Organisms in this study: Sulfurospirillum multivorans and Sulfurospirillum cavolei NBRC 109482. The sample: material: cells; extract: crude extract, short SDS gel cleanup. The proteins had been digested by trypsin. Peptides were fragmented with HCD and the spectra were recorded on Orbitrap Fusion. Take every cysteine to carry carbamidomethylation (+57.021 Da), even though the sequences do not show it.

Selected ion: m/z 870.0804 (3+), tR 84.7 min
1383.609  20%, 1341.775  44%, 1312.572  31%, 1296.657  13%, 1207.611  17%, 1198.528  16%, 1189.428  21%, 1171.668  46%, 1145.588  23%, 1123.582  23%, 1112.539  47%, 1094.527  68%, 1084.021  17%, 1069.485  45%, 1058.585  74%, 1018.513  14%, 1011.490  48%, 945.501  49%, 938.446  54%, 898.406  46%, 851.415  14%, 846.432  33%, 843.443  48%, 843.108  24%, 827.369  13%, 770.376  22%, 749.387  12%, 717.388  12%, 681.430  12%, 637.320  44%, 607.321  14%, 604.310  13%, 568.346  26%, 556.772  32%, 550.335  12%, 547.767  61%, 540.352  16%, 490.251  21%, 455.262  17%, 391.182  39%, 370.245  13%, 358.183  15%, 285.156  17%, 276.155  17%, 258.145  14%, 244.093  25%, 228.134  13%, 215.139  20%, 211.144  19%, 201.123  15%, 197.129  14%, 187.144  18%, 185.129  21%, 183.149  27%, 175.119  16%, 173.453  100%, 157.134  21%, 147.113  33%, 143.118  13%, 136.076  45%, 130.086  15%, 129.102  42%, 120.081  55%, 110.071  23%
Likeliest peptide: FGLNHEEAITIANEMSDVFVDEK
Match probability: 99%
Could also be: none close
Chemical formula: C114H174N28O40S | Theoretical neutral mass: 2607.2163 Da | Intensity explained: 56% | Protein: Selenocysteine-specific translation elongation factor (SMUL_2909, A0AA86E0T3) | Protein positions: 394-416 | Order not fixed by the main ion series: F1-E7, D17-V18
Annotation:
m/z 1094.53: b10-H2O
m/z 547.77: b10-H2O++
m/z 120.08: immonium F
m/z 938.45: y8
m/z 1011.49: b9
m/z 1112.54: b10
m/z 898.41: b8
m/z 1069.49: y9
m/z 637.32: y5
m/z 129.10: y1-H2O
m/z 391.18: y3
m/z 147.11: y1
m/z 556.77: b10++
m/z 1312.57: y11
m/z 244.09: internal NE
m/z 110.07: immonium H
m/z 770.38: b14++
m/z 490.25: y4
m/z 157.13: internal AI-CO
m/z 185.13: internal AI
m/z 1383.61: y12
m/z 215.14: internal IT
m/z 187.14: internal IT-CO
m/z 276.16: y2
m/z 1207.61: b11-H2O
m/z 285.16: internal GLN
m/z 1198.53: y10
m/z 130.09: y1-NH3
m/z 851.42: y7
m/z 258.15: y2-H2O
m/z 197.13: internal IT-H2O
m/z 604.31: b11-H2O++
m/z 827.37: b7
m/z 1296.66: b12
m/z 228.13: internal LN